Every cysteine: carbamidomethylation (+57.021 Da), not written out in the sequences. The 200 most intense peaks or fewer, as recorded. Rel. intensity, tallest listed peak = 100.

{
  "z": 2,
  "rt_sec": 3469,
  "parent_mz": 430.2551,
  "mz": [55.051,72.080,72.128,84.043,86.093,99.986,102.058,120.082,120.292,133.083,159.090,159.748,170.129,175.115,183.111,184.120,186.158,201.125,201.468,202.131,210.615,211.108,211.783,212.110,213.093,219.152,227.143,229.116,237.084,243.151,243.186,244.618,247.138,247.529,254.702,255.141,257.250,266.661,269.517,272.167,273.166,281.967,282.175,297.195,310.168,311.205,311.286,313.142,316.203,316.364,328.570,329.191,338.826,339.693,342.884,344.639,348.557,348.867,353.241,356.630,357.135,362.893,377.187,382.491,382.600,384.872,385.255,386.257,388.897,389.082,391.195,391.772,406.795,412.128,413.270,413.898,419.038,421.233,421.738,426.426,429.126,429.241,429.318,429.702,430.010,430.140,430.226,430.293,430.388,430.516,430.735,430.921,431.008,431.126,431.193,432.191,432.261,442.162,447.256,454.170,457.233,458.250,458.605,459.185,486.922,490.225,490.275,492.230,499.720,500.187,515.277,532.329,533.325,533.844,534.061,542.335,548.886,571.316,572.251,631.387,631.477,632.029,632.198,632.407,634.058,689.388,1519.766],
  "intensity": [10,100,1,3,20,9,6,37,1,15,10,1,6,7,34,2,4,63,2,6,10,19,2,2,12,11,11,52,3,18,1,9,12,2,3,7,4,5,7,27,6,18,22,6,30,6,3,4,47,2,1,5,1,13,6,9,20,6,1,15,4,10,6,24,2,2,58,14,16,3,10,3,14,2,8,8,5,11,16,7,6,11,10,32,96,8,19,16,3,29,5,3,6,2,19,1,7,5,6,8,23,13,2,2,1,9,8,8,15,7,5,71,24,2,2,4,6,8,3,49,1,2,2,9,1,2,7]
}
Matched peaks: 175.115 (y1), 272.167 (y2), 385.255 (y3), 532.329 (y4), 266.661 (y4++), 631.387 (y5), 316.203 (y5++), 229.116 (b2), 255.141 (y2-NH3), 211.108 (b2-H2O), 310.168 (b3-H2O), 457.233 (b4-H2O), 201.125 (a2), 421.738 (parent-NH3++), 72.080 (imm. V), 84.043 (imm. E-H2O), 86.093 (imm. L/I), 120.082 (imm. F), 202.131 (a2 M+1), 212.110 (b2-H2O M+1), 386.257 (y3 M+1)
Best hit: EVVFLPR
Confidence: good
PTMs: none
Elemental formula: C41H66N10O10
Calculated monoisotopic mass: 858.4963 Da
Precursor mass error: -0.8 ppm
Bond coverage: 5 of 6
Taxon: Haloferax mediterranei
Observed mass: 858.496 Da
Stretches of unproven order: E1-V2

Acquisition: Taxonomy: Haloferax mediterranei ATCC 33500. Sample details: strain: R-4 (ATCC 33500); material: membrane fraction (detergent micelles); genotype: wild type; treatment: anaerobic with 50 mM nitrate (denitrifying); time: 6 days anaerobic incubation; medium: 20% salt water with 0.5% yeast extract; extract: Triton X-100 solubilised membrane proteins; method: reversed-phase peptide LC, positive ESI QTOF, Auto MS/MS. Protease: trypsin. The fragments were produced by CID.